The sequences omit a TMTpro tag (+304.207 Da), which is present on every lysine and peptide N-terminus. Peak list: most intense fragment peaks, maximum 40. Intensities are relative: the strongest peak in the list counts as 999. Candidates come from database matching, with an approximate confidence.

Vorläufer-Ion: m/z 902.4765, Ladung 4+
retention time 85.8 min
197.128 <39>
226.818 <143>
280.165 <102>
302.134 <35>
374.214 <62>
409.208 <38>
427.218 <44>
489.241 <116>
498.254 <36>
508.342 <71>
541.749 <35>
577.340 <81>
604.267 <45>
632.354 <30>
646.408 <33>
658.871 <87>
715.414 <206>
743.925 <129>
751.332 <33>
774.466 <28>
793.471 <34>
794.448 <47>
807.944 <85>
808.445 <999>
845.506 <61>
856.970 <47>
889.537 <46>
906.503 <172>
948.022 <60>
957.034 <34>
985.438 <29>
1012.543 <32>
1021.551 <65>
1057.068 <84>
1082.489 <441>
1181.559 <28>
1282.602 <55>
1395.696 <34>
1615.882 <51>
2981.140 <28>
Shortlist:
* KTAEDYLGEPVTEAVITVPAYFN(+0.98)DAQR | 99%
Molecular formula: C150[13C]14H254N34[15N]4O52
Precursor mass error: +0.5 ppm
Bond coverage: 19 of 26
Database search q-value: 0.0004
Neutral mass: 3605.877 Da
Stretches of unproven order: K1-D5, A20-Y21, A25-R27
Explained peaks:
- PV internal, 197.128
- TAE internal, 302.134
- y3, 374.214
- EPVT internal, 427.218
- y4, 489.241
- PVTEA internal, 498.254
- y9^2, 541.749
- b5^2, 577.340
- y5, 604.267
- b6^2, 658.871
- b7^2, 715.414
- b8^2, 743.925
- y6, 751.332
- b9^2, 808.445
- b10^2, 856.970
- b11^2, 906.503
- b12-H2O^2, 948.022
- b12^2, 957.034
- y8, 985.438
- b13-H2O^2, 1012.543
- b13^2, 1021.551
- b14^2, 1057.068
- y9, 1082.489
- y10, 1181.559
- y11, 1282.602
- y12, 1395.696
- b9, 1615.882

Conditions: Digestion enzyme: trypsin. The data come from Orbitrap Fusion Lumos.